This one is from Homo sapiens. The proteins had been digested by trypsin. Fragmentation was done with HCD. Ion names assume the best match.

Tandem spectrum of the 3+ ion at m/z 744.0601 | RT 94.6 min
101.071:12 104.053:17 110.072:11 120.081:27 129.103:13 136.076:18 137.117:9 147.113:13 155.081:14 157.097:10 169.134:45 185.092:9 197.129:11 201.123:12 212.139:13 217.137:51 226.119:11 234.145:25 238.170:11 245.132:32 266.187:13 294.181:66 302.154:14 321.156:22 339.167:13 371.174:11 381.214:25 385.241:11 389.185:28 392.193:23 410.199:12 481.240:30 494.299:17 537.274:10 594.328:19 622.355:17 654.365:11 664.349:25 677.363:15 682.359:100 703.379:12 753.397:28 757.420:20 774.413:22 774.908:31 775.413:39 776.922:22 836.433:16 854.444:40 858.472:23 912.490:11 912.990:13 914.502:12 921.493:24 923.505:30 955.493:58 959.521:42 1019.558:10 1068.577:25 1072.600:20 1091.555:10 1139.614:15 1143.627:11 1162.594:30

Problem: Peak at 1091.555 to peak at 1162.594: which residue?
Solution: Gap of 71.039 observed, consistent with residue mass 71.037 for alanine (A).

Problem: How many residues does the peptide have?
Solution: Residue count: 22.

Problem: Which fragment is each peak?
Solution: 147.113 y1, 234.145 y2, 381.214 y3, 494.299 y4, 622.355 y5, 753.397 y6, 854.444 y7, 955.493 y8, 1068.577 y9, 1139.614 y10, 774.908 y15 2+, 921.493 y18 2+, 245.132 b2, 302.154 b3, 389.185 b4, 682.359 b7, 836.433 b9, 1091.555 b12, 1162.594 b13, 129.103 y1-H2O, 912.490 y18-H2O 2+, 912.990 y18-NH3 2+, 371.174 b4-H2O, 664.349 b7-H2O, 217.137 a2, 654.365 a7, 155.081 int PG, 157.097 int SP-CO, 169.134 int PV-CO, 185.092 int SP, 197.129 int PV, 294.181 int PPV, 339.167 int GSPP, 481.240 int PGPSAA, 101.071 imm(Q), 104.053 imm(M), 120.081 imm(F), 775.413 y15 2+ 13C

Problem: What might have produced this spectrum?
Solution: LMGSPPVPGPSAALTTMQLFSK
Confidence: near certain, 99%
Not ruled out: -